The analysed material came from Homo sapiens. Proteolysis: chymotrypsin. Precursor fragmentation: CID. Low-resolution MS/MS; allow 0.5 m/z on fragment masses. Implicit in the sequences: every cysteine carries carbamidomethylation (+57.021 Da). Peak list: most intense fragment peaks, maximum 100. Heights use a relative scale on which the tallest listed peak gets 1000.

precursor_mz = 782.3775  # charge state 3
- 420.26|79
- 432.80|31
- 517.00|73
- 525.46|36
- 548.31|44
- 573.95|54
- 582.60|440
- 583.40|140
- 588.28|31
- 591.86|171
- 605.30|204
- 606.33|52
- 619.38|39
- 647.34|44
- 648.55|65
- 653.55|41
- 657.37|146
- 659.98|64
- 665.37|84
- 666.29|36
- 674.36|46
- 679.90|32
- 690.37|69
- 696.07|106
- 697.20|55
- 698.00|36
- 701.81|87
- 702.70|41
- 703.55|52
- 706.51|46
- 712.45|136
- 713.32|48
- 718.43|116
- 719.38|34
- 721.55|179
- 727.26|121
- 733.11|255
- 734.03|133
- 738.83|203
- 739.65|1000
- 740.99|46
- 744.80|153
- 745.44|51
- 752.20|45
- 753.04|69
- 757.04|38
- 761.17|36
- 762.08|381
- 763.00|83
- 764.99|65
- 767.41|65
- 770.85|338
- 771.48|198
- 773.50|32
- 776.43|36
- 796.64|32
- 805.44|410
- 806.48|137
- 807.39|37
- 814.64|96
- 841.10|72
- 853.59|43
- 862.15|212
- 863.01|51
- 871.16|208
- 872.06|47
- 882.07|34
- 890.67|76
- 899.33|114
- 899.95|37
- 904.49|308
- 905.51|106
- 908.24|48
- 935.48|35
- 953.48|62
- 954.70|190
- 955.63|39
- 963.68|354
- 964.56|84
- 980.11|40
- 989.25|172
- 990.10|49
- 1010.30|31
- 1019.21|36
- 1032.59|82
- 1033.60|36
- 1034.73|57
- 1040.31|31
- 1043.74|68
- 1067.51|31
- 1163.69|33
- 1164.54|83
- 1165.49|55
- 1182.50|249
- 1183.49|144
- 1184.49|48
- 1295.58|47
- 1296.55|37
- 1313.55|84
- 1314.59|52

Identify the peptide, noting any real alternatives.
EHRLECGANDMKVSLGKCQL - 0.99

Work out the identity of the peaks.
* 739.65 = y(19)(3+)
* 582.60 = y(10)(2+)
* 805.44 = y(7)
* 762.08 = b(13)-H2O(2+)
* 963.68 = b(17)(2+)
* 770.85 = b(13)(2+)
* 904.49 = y(8)
* 1182.50 = b(10)
* 862.15 = b(15)-H2O(2+)
* 871.16 = b(15)(2+)
* 605.30 = y(5)
* 738.83 = b(19)(3+)
* 954.70 = b(17)-H2O(2+)
* 721.55 = b(12)(2+)
* 591.86 = b(10)(2+)
* 657.37 = b(11)(2+)
* 1183.49 = b(10)+i
* 806.48 = y(7)+i
* 712.45 = b(12)-H2O(2+)
* 718.43 = y(6)
* 899.33 = b(16)(2+)
* 814.64 = b(14)(2+)
* 1313.55 = b(11)
* 665.37 = b(5)
* 1164.54 = b(10)-H2O
* 1032.59 = y(9)
* 420.26 = y(3)
* 1165.49 = b(10)-H2O+i
* 1314.59 = b(11)+i
* 606.33 = y(5)+i
* 548.31 = y(4)
* 647.34 = b(5)-H2O
* 1033.60 = y(9)+i
* 666.29 = b(5)+i
* 719.38 = y(6)+i
* 1163.69 = y(10)
* 1067.51 = b(9)

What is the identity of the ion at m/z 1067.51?
The ion b(9) gives the peak at m/z 1067.51; it corresponds to the first 9 residues (EHRLECGAN), charge 1+.